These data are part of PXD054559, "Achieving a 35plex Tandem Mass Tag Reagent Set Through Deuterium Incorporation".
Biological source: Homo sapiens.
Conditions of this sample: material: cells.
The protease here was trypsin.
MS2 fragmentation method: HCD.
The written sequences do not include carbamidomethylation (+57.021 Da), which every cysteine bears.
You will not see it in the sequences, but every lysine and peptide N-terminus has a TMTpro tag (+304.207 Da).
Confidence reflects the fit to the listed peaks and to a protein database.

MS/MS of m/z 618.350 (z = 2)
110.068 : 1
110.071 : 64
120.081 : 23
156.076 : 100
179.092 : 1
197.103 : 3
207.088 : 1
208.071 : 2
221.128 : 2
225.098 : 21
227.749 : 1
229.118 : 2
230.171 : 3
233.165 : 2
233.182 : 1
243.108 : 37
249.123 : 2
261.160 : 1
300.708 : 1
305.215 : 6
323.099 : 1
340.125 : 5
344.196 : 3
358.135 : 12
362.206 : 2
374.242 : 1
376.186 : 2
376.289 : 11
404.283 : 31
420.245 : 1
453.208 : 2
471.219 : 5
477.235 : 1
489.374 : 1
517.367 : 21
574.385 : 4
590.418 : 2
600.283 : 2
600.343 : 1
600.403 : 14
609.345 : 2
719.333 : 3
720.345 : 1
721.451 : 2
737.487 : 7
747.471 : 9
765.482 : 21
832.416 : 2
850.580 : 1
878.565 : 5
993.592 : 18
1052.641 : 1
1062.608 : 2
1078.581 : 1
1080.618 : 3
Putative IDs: {"VLTFLDSH": 0.90, "VITFLDSH": 0.05}
Leucine and isoleucine cannot be told apart here.
Modifications: only the fixed ones; Formula: C51[13C]7H91N11[15N]2O16; Calculated monoisotopic mass: 1234.6882 Da; Explained intensity: 93%; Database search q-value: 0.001
Labelled peaks (first sequence): imm(H) (110.071), imm(F) (120.081), y1 (156.076), internal TF-CO (221.128), y2-H2O (225.098), internal LD (229.118), internal FL-CO (233.165), y2 (243.108), internal TF (249.123), internal FL (261.160), intact tag (305.215), y3-H2O (340.125), internal LTF-H2O (344.196), y3 (358.135), internal LTF (362.206), internal FLD (376.186), a1 (376.289), b1 (404.283), y4-H2O (453.208), y4 (471.219), internal TFLD (477.235), a2 (489.374), b2 (517.367), a3 (590.418), b3-H2O (600.403), precursor-H2O++ (609.345), y6 (719.333), a4 (737.487), b4-H2O (747.471), b4 (765.482), y7 (832.416), b5 (878.565), b6 (993.592), b7-H2O (1062.608), b7 (1080.618)